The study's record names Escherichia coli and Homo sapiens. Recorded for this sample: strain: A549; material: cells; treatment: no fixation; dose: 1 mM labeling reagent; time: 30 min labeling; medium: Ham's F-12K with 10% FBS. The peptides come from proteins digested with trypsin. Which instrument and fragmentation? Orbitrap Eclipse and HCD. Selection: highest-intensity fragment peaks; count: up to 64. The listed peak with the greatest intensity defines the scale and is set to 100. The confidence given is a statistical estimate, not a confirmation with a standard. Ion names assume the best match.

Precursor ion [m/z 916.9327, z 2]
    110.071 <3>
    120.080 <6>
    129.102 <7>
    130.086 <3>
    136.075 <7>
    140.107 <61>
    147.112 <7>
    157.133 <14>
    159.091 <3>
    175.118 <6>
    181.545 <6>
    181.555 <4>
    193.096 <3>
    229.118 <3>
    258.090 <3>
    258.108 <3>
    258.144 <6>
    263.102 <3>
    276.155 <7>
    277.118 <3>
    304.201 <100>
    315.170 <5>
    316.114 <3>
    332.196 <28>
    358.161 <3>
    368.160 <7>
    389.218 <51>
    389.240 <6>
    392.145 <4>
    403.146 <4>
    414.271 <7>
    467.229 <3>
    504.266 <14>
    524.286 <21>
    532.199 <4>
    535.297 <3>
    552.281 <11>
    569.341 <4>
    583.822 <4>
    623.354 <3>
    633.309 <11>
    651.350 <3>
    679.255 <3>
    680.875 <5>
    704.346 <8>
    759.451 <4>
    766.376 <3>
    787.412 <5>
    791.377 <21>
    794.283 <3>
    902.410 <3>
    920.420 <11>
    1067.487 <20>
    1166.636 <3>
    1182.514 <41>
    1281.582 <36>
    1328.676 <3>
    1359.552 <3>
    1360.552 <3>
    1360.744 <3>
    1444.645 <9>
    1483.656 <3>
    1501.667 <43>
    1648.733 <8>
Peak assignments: 147.112 (y1) | 276.155 (y2) | 389.240 (y3) | 504.266 (y4) | 633.309 (y5) | 704.346 (y6) | 791.377 (y7) | 920.420 (y8) | 1067.487 (y9) | 1182.514 (y10) | 1281.582 (y11) | 1501.667 (y13) | 1648.733 (y14) | 332.196 (b2) | 389.218 (b3) | 552.281 (b4) | 651.350 (b5) | 766.376 (b6) | 129.102 (y1-H2O) | 130.086 (y1-NH3) | 258.144 (y2-H2O) | 902.410 (y8-H2O) | 1483.656 (y13-H2O) | 315.170 (b2-NH3) | 157.133 (a1) | 304.201 (a2) | 524.286 (a4) | 623.354 (a5) | 229.118 (internal DL) | 263.102 (internal DF) | 277.118 (internal FE) | 316.114 (internal AED) | 358.161 (internal EDL) | 368.160 (internal FGY) | 392.145 (internal DFE) | 403.146 (internal SAED) | 467.229 (internal FGYV) | 120.080 (Imm-F) | 136.075 (Imm-Y)
Best candidate: K(prop)FGYVDFESAEDLEK
Chance of being right: 0.90
Modifications: propionylation on K1
Monoisotopic mass: 1831.8516 Da
Explained intensity: 77%
Bonds covered: 14 of 14
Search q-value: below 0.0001
Source protein: Nucleolin (NCL, P19338)
Location: 348-362
Taxon: Homo sapiens
Observed mass: 1831.851 Da
Order not fixed by the main ion series: none